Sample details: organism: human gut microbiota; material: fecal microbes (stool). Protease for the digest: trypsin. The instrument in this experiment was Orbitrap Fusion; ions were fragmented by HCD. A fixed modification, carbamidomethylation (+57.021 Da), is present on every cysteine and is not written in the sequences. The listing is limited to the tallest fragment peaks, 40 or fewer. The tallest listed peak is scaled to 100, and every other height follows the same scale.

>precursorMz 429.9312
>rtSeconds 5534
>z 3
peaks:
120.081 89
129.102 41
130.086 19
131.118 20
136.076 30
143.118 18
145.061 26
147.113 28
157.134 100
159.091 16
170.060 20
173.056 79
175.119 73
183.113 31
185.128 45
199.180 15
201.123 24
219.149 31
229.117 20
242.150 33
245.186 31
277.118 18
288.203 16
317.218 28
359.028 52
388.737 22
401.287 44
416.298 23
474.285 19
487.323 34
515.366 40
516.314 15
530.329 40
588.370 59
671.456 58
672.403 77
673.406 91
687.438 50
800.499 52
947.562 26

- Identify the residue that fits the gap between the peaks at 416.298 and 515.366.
  Difference 99.068, in line with valine (V) (residue mass 99.068).

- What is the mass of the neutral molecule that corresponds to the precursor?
  A neutral mass of 1286.772 Da follows from (m/z − 1.00728) × 3.

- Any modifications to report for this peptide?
  Nope.

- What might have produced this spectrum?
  {"IQVFEGVVLKR": "99%"}

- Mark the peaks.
  120.081 imm. F, 175.119 y1, 242.150 b2, 416.298 y3, 474.285 y8^2+, 515.366 y4, 671.456 y6, 800.499 y7, 947.562 y8

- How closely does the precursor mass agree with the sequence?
  Referenced to the computed m/z of 429.9310, the error is +0.6 ppm.

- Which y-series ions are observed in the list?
  y1, y3, y4, y6, y7 and y8.